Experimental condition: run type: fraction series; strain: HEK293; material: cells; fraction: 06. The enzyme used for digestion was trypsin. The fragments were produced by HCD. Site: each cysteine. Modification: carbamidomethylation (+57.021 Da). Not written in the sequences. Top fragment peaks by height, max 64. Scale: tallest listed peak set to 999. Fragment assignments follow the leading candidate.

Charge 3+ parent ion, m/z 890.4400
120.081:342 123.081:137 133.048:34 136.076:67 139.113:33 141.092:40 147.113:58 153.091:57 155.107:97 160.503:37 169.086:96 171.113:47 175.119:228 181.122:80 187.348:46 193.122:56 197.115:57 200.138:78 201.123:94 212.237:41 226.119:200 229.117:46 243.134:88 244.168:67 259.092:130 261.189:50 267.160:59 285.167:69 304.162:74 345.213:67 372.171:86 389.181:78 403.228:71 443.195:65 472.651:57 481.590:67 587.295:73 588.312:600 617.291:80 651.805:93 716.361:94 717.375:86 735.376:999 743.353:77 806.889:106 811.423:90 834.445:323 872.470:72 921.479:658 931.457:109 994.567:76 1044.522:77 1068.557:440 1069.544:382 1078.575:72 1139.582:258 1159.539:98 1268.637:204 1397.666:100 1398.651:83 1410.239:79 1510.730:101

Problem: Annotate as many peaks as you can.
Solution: 175.12 y1+ +R, 304.16 y2+ +E, 403.23 y3+ +V, 588.31 y5+ +GQ, 735.38 y6+ +F, 834.45 y7+ +V, 921.48 y8+ +S, 1068.56 y9+ +F, 1139.58 y10+ +A, 1268.64 y11+ +E, 1397.67 y12+ +E, 1510.73 y13+ +L, 229.12 b2+ +N[Deamidated]L, 617.29 b5+ +PQY, 716.36 b6+ +V, 717.38 y6-H2O+, 201.12 a2+, 226.12 int PQ, 243.13 int EL, 259.09 int EE, 389.18 int PQY, 120.08 imm F, 136.08 imm Y

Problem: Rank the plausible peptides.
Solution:
#1 N[Deamidated]LPQYVSNELLEEAFSVFGQVER - very likely, 85%
#2 NLPQ[Deamidated]YVSNELLEEAFSVFGQVER - long shot, 10%
The site of the modification is ambiguous.

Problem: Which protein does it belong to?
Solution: Non-POU domain-containing octamer-binding protein (NONO, Q15233), residues 154 to 176.

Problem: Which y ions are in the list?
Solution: y1, y2, y3, y5, y6, y7, y8, y9, y10, y11, y12 and y13.

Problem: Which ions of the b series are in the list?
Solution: b2, b5 and b6.